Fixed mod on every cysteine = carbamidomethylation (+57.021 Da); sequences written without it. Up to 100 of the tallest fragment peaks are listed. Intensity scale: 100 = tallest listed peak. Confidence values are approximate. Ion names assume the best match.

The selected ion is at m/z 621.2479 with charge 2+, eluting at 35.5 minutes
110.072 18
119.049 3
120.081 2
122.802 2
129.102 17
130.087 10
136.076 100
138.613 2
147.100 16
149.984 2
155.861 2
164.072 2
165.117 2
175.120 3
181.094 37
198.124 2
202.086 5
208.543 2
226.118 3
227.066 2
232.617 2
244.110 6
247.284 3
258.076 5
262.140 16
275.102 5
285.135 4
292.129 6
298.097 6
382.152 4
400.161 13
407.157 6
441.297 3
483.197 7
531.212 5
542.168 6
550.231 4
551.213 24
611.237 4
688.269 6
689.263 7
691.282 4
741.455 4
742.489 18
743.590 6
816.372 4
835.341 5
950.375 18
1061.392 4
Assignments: 262.140 is y2 +N(+0.98)K | 551.213 is y4 +CE | 688.269 is y5 +H | 835.341 is y6 +F | 950.375 is y7 +D | 292.129 is b2 +YQ | 407.157 is b3 +D | 691.282 is b5 +FH | 129.102 is y1-H2O | 130.087 is y1-NH3 | 1061.392 is y8-NH3 | 275.102 is b2-NH3 | 285.135 is internal FH | 298.097 is internal HC | 400.161 is internal DFH | 542.168 is internal HCEN(+0.98) | 110.072 is immonium H | 120.081 is immonium F | 136.076 is immonium Y
Peptide: YQDFHCEN(+0.98)K (confidence 99%)
Matched intensity: 62%
Cleavages seen: 5 of 8
Measured neutral mass: 1240.481 Da

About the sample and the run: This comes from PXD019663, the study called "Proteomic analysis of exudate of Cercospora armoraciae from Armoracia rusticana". Sample from Cercospora armoraciae. Sample conditions: material: hyphal exudate droplets; medium: potato dextrose agar; time: 20 days growth. The protease here was trypsin. Analysis was carried out on Orbitrap Fusion Lumos.